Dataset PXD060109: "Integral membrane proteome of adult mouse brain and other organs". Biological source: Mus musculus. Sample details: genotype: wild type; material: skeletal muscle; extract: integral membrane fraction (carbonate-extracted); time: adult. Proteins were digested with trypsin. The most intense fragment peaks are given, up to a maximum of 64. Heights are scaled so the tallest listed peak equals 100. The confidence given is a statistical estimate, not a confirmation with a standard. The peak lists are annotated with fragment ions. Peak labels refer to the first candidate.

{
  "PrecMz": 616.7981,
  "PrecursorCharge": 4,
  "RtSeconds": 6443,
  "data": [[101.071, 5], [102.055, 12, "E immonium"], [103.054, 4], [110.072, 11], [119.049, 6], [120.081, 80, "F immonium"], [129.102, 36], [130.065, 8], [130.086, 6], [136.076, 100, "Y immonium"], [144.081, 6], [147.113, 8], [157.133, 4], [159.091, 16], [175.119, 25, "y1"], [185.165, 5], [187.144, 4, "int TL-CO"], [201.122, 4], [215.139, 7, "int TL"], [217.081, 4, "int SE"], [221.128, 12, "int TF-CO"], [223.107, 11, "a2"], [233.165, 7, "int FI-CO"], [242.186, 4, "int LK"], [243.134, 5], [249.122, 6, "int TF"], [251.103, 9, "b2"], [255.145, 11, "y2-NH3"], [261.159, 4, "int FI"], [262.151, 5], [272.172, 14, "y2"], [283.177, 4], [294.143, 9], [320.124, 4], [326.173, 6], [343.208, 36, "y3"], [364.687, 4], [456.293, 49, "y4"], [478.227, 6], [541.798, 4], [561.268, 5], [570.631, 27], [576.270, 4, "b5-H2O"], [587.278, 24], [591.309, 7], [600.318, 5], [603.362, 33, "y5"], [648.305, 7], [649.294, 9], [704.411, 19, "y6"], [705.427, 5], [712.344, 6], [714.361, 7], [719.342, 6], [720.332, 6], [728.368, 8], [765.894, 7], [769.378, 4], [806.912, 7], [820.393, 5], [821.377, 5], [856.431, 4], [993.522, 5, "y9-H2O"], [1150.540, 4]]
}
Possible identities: {"YSETLKPDNFEESGYTFIAPR": "highly likely, 90%"}
PTMs: none | Elemental formula: C112H162N26O37 | Precursor mass error: +1.6 ppm | Explained intensity: 58% | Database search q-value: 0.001 | Source protein: Voltage-dependent calcium channel subunit alpha-2/delta-1 (Cacna2d1, O08532) | Residues: 644-664 | Protein's organism: Mus musculus | Precursor neutral mass: 2463.163 Da | Order not shown by the fragments: Y1-S2, E3-Y15